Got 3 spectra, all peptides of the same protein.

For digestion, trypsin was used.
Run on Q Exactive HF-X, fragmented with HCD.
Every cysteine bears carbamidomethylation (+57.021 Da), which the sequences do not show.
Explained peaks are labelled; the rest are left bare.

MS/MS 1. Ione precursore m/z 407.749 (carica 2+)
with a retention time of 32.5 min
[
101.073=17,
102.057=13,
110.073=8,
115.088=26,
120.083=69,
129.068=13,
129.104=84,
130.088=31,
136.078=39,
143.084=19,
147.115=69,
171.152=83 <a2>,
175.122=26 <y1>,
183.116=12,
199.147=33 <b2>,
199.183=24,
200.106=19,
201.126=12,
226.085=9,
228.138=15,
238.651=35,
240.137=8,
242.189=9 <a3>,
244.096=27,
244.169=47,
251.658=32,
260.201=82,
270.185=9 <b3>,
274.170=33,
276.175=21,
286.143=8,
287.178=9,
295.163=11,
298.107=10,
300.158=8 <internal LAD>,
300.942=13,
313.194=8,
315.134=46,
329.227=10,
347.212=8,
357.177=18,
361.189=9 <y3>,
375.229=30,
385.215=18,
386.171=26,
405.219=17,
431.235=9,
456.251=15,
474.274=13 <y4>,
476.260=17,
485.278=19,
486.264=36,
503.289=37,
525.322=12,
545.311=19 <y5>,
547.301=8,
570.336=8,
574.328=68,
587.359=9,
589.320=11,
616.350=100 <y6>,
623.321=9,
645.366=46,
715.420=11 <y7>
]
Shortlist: {"VVAALADR": "near certain, 99%"}

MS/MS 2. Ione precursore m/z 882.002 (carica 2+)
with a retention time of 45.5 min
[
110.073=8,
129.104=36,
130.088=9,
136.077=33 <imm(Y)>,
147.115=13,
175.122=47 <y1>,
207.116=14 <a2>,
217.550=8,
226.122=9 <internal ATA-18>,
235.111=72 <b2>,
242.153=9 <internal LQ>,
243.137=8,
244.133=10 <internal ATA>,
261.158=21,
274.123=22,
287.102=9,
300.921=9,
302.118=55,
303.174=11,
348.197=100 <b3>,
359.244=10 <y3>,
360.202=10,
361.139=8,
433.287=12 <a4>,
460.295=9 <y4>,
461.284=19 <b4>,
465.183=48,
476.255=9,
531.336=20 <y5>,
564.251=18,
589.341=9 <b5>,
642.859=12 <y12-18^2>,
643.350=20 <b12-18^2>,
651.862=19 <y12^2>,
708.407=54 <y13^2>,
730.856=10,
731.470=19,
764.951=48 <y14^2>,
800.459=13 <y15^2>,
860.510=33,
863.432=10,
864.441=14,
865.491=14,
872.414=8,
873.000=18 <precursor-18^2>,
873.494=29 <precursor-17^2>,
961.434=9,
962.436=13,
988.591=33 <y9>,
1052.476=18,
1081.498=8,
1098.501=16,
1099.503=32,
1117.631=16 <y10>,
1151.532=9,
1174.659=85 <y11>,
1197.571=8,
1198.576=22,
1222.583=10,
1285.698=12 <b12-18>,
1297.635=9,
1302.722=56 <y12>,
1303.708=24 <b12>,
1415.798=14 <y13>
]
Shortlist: {"YALLQGEKETVATAIR": "near certain, 99%"}
Another precursor seems to contribute: DWYVVHTYSGYENK [z=2] - y1 147.115, y2 261.158, b2 302.118, b3 465.183, b4 564.251, y8 961.434, y9 1098.501, b9 1151.532, y10 1197.571

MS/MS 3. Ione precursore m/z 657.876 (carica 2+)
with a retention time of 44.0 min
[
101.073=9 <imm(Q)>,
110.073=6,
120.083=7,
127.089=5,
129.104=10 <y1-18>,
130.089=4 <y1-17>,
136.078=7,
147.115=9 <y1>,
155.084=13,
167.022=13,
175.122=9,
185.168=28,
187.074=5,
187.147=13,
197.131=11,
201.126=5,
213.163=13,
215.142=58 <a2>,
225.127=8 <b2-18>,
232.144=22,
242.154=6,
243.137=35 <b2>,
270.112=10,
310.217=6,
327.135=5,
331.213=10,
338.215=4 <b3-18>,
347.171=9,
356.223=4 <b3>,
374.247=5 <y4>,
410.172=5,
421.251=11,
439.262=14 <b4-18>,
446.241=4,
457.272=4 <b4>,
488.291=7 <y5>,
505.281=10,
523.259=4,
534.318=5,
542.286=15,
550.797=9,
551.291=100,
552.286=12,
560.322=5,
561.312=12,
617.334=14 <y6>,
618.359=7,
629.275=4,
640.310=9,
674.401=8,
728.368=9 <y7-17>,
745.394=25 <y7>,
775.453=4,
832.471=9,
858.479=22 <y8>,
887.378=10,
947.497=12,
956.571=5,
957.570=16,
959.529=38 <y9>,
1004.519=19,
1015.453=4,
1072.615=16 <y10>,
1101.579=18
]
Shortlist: {"EIITLQENAGVK": "near certain, 99%"}

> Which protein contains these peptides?
Glycine--tRNA ligase beta subunit (glyS, A0A1D2LCX4, Brochothrix thermosphacta).

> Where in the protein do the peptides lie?
VVAALADR (367-374), YALLQGEKETVATAIR (415-430), EIITLQENAGVK (505-516).

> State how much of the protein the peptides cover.
Of the 688 residues in the protein, the peptides cover 36, or 5%.